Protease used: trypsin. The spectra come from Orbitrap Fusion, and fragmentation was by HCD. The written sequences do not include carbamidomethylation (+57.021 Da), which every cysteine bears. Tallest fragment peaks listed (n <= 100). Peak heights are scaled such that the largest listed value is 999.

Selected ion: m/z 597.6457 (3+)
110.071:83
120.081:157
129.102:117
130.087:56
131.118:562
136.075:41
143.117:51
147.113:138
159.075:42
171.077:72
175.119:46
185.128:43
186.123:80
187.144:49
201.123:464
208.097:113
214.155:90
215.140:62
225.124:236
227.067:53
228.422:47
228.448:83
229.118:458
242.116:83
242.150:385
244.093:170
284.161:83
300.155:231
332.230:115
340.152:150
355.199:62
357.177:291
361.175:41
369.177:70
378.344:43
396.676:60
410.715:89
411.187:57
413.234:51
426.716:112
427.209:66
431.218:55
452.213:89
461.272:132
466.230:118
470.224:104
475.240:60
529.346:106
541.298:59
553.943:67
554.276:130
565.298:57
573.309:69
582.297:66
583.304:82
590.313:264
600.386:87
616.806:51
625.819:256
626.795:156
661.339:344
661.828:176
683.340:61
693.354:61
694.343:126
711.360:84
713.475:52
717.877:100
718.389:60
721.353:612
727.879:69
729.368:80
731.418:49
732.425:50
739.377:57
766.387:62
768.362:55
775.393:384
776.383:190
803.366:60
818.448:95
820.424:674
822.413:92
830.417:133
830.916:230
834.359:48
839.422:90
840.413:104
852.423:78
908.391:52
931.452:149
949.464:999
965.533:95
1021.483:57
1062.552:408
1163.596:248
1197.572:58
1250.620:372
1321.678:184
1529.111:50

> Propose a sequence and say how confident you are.
  LQDLASTIEVMEEGKK	99%

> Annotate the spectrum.
949.46 -> y8, 820.42 -> y7, 721.35 -> y6, 201.12 -> int DL-CO, 229.12 -> int DL, 1062.55 -> y9, 242.15 -> b2, 775.39 -> y14^2+, 1250.62 -> y11, 661.34 -> y12^2+, 357.18 -> b3, 590.31 -> y5, 625.82 -> y11^2+, 1163.60 -> y10, 225.12 -> b2-NH3, 300.16 -> int DLA, 830.92 -> y15-NH3^2+, 1321.68 -> y12, 244.09 -> int QD, 340.15 -> b3-NH3, 931.45 -> y8-H2O, 147.11 -> y1, 830.42 -> y15-H2O^2+, 461.27 -> y4, 466.23 -> y8-H2O^2+, 129.10 -> y1-H2O, 332.23 -> y3, 717.88 -> y13^2+, 214.16 -> a2, 839.42 -> y15^2+, 410.72 -> y7^2+, 711.36 -> b7-H2O, 186.12 -> int GK, 582.30 -> y10^2+, 215.14 -> int TI, 766.39 -> y14-H2O^2+, 475.24 -> y8^2+, 541.30 -> b5, 130.09 -> y1-NH3, 616.81 -> y11-H2O^2+, 187.14 -> int TI-CO, 185.13 -> int LA, 159.08 -> int AS

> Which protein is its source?
Myosin-11 (Fragments) (Myh11, Q63862), residues 735 to 750.